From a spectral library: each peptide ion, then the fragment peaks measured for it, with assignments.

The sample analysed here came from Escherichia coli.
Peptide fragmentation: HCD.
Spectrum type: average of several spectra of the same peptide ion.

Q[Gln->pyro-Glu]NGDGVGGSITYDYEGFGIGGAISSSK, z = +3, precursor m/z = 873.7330
120.081 44 F immonium
129.102 15 y1-H2O
136.076 53 Y immonium
143.118 8
147.113 12 y1
209.055 15 b2-NH3
226.082 22 b2
234.145 15 y2
251.102 9
266.077 9 b3-NH3
283.104 11 b3
293.113 8 int. YE
321.177 20 y3
335.098 12
380.147 11 int. TYD
381.104 20 b4-NH3
392.120 9
398.130 22 b4
408.209 48 y4
420.115 20
438.125 38 b5-NH3
455.152 71 b5
456.147 18 b5 iso1
491.188 23
508.215 24
509.202 17
521.293 16 y5
526.226 23 a6
527.219 9
537.196 9 b6-NH3
554.220 30 b6
555.216 10 b6 iso1
611.240 9 b7
649.352 26 y7
706.373 100 y8
819.457 17 y9
876.479 57 y10
1023.549 11 y11
1080.569 34 y12
1209.611 12 y13
ID confidence: near certain, 99%

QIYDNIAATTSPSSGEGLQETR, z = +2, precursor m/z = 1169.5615
175.119 6 y1
197.128 8
214.155 31 a2
242.150 20 b2
276.166 16 y2
279.097 9 int. YD
301.788 52
393.140 24 int. YDN
405.211 12 b3
478.228 5
498.227 15
502.229 7 b4-H2O
520.240 5 b4
533.267 8 y4
589.263 6
617.257 23 b5-NH3
634.282 16 b5
702.346 10
703.372 17 y6
729.354 7 b6-H2O
730.340 54 b6-NH3
747.366 9 b6
801.379 15 b7-NH3
818.403 6 b7
872.418 6 b8-NH3
889.438 14 b8
976.470 6 y9
1062.519 17
1160.554 98 y11
1247.585 51 y12
1348.631 46 y13
1449.679 71 b14
1520.717 66 y15
1573.743 5 y16-H2O
1591.754 100 y16
1704.831 10 y17
1818.872 9 y18
1844.871 12
1933.902 8 b19
2096.971 6 y20
ID confidence: near certain, 99%